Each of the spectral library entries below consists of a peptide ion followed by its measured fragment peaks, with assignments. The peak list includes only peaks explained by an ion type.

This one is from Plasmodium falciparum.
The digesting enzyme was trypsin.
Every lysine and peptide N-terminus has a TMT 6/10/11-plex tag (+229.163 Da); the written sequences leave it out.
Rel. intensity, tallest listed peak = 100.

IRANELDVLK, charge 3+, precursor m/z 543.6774
Ion at 102.055, int. 9 (imm E)
Ion at 230.170, int. 43 (whole tag)
Ion at 250.181, int. 6 (b2++)
Ion at 342.722, int. 4 (b4++)
Ion at 343.253, int. 5 (b1)
Ion at 376.275, int. 50 (y1)
Ion at 398.729, int. 4 (b5-NH3++)
Ion at 407.242, int. 24 (b5++)
Ion at 463.784, int. 8 (b6++)
Ion at 482.327, int. 4 (b2-NH3)
Ion at 489.359, int. 39 (y2)
Ion at 512.789, int. 4 (b7-NH3++)
Ion at 521.297, int. 100 (b7++)
Ion at 538.003, int. 6 (p-NH3+++)
Ion at 553.363, int. 6 (b3-NH3)
Ion at 570.831, int. 10 (b8++)
Ion at 588.427, int. 31 (y3)
Ion at 627.373, int. 5 (b9++)
Ion at 667.407, int. 9 (b4-NH3)
Ion at 703.453, int. 25 (y4)
Ion at 796.449, int. 16 (b5-NH3)
Ion at 813.477, int. 4 (b5)
Ion at 816.537, int. 8 (y5)
Ion at 1024.559, int. 10 (b7-NH3)
Ion at 1041.588, int. 23 (b7)
Ion at 1140.654, int. 5 (b8)
Ion at 1225.740, int. 4 (a9)
Ion at 1253.739, int. 3 (b9)
Conf.: 99%

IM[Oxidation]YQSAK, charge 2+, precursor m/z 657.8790
Ion at 136.075, int. 4 (imm Y)
Ion at 230.170, int. 34 (whole tag)
Ion at 315.259, int. 16 (a1)
Ion at 343.254, int. 11 (b1)
Ion at 376.275, int. 8 (y1)
Ion at 426.290, int. 4 (b2-CH4SO)
Ion at 447.313, int. 4 (y2)
Ion at 490.289, int. 2 (b2)
Ion at 534.344, int. 6 (y3)
Ion at 625.878, int. 100 (p-CH4SO++)
Ion at 662.402, int. 3 (y4)
Ion at 717.412, int. 4 (b4-CH4SO)
Ion at 804.444, int. 2 (b5-CH4SO)
Ion at 825.465, int. 5 (y5)
Ion at 875.483, int. 1 (b6-CH4SO)
Ion at 908.502, int. 13 (y6-CH4SO)
Ion at 972.498, int. 1 (y6)
Conf.: 99%

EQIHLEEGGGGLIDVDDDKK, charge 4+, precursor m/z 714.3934
Ion at 110.071, int. 100 (imm H)
Ion at 215.139, int. 7 (int(LE-CO))
Ion at 230.170, int. 57 (whole tag)
Ion at 243.133, int. 7 (int(LE))
Ion at 245.181, int. 65 (y2+++)
Ion at 251.150, int. 7 (int(IH))
Ion at 359.211, int. 7 (b1)
Ion at 367.270, int. 35 (y2++)
Ion at 369.210, int. 93 (b4++)
Ion at 376.275, int. 27 (y1)
Ion at 424.784, int. 20 (y3++)
Ion at 425.753, int. 20 (b5++)
Ion at 482.297, int. 26 (y4++)
Ion at 487.271, int. 31 (b2)
Ion at 490.273, int. 30 (b6++)
Ion at 539.806, int. 3 (y5++)
Ion at 554.795, int. 17 (b7++)
Ion at 572.360, int. 14 (a3)
Ion at 589.344, int. 28 (y6++)
Ion at 600.354, int. 60 (b3)
Ion at 646.857, int. 19 (y7++)
Ion at 668.837, int. 19 (b11++)
Ion at 703.401, int. 15 (y8++)
Ion at 709.883, int. 5 (p-H2O++++)
Ion at 733.530, int. 5 (y2)
Ion at 737.411, int. 25 (b4)
Ion at 788.452, int. 6 (y10++)
Ion at 816.962, int. 5 (y11++)
Ion at 817.462, int. 9 (y11++ 13C)
Ion at 845.469, int. 10 (y12++)
Ion at 873.980, int. 15 (y13++)
Ion at 874.485, int. 24 (y13++ 13C)
Ion at 929.498, int. 8 (y14-H2O++)
Ion at 938.504, int. 17 (y14++)
Ion at 963.580, int. 5 (y4)
Ion at 994.017, int. 6 (y15-H2O++)
Ion at 994.516, int. 7 (y15-NH3++)
Ion at 1003.028, int. 11 (y15++)
Ion at 1059.565, int. 5 (y16++)
Ion at 1078.606, int. 6 (y5)
Ion at 1292.702, int. 8 (y7)
Conf.: 99%

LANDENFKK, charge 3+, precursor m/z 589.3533
Ion at 120.081, int. 4 (imm F)
Ion at 230.170, int. 100 (whole tag)
Ion at 315.259, int. 13 (a1)
Ion at 343.254, int. 19 (b1)
Ion at 367.271, int. 3 (y2++)
Ion at 376.275, int. 19 (y1)
Ion at 386.296, int. 2 (a2)
Ion at 414.291, int. 9 (b2)
Ion at 440.804, int. 6 (y3++)
Ion at 489.312, int. 4 (y4-NH3++)
Ion at 497.826, int. 12 (y4++)
Ion at 528.334, int. 5 (b3)
Ion at 553.342, int. 4 (y5-H2O++)
Ion at 562.347, int. 30 (y5++)
Ion at 583.347, int. 5 (p-H2O+++)
Ion at 583.677, int. 11 (p-NH3+++)
Ion at 619.859, int. 3 (y6++)
Ion at 643.360, int. 23 (b4)
Ion at 676.882, int. 8 (y7++)
Ion at 695.890, int. 6 (b8++)
Ion at 712.400, int. 23 (y8++)
Ion at 733.532, int. 3 (y2)
Ion at 772.402, int. 6 (b5)
Ion at 880.601, int. 2 (y3)
Ion at 886.445, int. 5 (b6)
Ion at 1033.511, int. 3 (b7)
Conf.: 99%

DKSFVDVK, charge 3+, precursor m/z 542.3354
Ion at 120.081, int. 6 (imm F)
Ion at 230.170, int. 100 (whole tag)
Ion at 345.196, int. 13 (b1)
Ion at 351.731, int. 5 (b2++)
Ion at 376.275, int. 23 (y1)
Ion at 395.246, int. 10 (b3++)
Ion at 468.781, int. 21 (b4++)
Ion at 475.343, int. 44 (y2)
Ion at 518.314, int. 9 (b5++)
Ion at 536.332, int. 4 (p-H2O+++)
Ion at 575.828, int. 52 (b6++)
Ion at 590.370, int. 15 (y3)
Ion at 625.359, int. 5 (b7++)
Ion at 640.902, int. 16 (y7++)
Ion at 689.439, int. 6 (y4)
Ion at 836.507, int. 4 (y5)
Ion at 1150.652, int. 8 (b6)
Conf.: 99%

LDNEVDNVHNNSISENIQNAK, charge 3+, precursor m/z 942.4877
Ion at 110.071, int. 100 (imm H)
Ion at 230.170, int. 81 (whole tag)
Ion at 252.108, int. 14 (int(HN))
Ion at 315.258, int. 7 (a1)
Ion at 343.254, int. 12 (b1)
Ion at 376.275, int. 61 (y1)
Ion at 447.312, int. 22 (y2)
Ion at 458.280, int. 25 (b2)
Ion at 561.355, int. 31 (y3)
Ion at 572.323, int. 10 (b3)
Ion at 633.319, int. 22 (b9++)
Ion at 672.385, int. 10 (y4-NH3)
Ion at 689.413, int. 32 (y4)
Ion at 690.339, int. 26 (b10++)
Ion at 701.365, int. 24 (b4)
Ion at 747.359, int. 17 (b11++)
Ion at 781.873, int. 24 (b12-H2O++)
Ion at 790.875, int. 17 (b12++)
Ion at 800.429, int. 7 (b5)
Ion at 802.496, int. 15 (y5)
Ion at 838.909, int. 9 (b13-NH3++)
Ion at 849.438, int. 6 (y13++)
Ion at 881.924, int. 7 (b14-H2O++)
Ion at 915.461, int. 35 (b6)
Ion at 916.542, int. 21 (y6)
Ion at 936.802, int. 6 (p-NH3+++)
Ion at 1003.961, int. 8 (b16-NH3++)
Ion at 1012.468, int. 11 (b16++)
Ion at 1029.500, int. 55 (b7)
Ion at 1045.575, int. 10 (y7)
Ion at 1115.581, int. 7 (y8-NH3)
Ion at 1128.570, int. 50 (b8)
Ion at 1132.613, int. 42 (y8)
Ion at 1245.702, int. 11 (y9)
Ion at 1265.626, int. 4 (b9)
Ion at 1332.723, int. 10 (y10)
Ion at 1446.760, int. 6 (y11)
Ion at 1543.776, int. 4 (y12-NH3)
Ion at 1560.795, int. 7 (y12)
Conf.: 99%